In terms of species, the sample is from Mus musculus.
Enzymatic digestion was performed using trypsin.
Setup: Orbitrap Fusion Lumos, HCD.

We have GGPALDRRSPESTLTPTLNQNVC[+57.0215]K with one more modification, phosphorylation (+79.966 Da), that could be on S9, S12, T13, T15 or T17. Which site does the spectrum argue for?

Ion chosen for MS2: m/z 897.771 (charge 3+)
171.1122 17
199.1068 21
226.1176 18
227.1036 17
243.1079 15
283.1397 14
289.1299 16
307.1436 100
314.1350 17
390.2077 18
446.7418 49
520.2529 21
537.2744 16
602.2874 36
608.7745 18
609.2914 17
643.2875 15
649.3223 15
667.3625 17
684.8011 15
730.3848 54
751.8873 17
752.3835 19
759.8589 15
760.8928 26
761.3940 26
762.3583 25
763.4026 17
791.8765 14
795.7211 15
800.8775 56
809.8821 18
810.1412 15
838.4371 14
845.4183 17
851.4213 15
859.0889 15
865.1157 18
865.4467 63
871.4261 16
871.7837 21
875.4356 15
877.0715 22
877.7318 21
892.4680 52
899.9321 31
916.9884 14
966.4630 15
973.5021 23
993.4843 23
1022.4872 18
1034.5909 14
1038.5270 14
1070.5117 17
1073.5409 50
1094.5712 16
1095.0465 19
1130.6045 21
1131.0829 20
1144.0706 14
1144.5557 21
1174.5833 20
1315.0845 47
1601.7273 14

S9 is the modified position, so the peptide reads GGPALDRRS[+79.9663]PESTLTPTLNQNVC[+57.0215]K. Take b11++ at 608.7745 and y15++ at 851.4213: this evidence fits S9 and not S12. The modification must be on S9, not on T13, to fit b11++ at 608.7745 and y15++ at 851.4213. A modification at S9 accounts for b11++ at 608.7745, y15++ at 851.4213 and y10 at 1174.5833, whereas one at T15 does not.

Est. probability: 0.99
Ion assignments: 171.1122 [internal-TP-CO] | 199.1068 [internal-TP] | 226.1176 [internal-GPA] | 227.1036 [internal-PE] | 243.1079 [internal-NQ] | 283.1397 [b4] | 289.1299 [y2-H2O] | 307.1436 [y2] | 314.1350 [internal-PES] | 446.7418 [b9-H3PO4++] | 520.2529 [y4] | 537.2744 [y9++] | 608.7745 [b11++] | 643.2875 [b12-H2O++] | 667.3625 [b7] | 760.8928 [b15-H3PO4++] | 761.3940 [b15-H3PO4++ isotope] | 762.3583 [y6] | 800.8775 [b15-H2O++] | 809.8821 [b15++] | 851.4213 [y15++] | 865.1157 [parent-H3PO4+++] | 875.4356 [y7] | 892.4680 [b9-H3PO4] | 899.9321 [b17-H2O++] | 973.5021 [b19-H3PO4++] | 1022.4872 [b19++] | 1073.5409 [y9] | 1094.5712 [b21-H3PO4++] | 1144.0706 [b22-H3PO4++] | 1174.5833 [y10] | 1601.7273 [b15-NH3]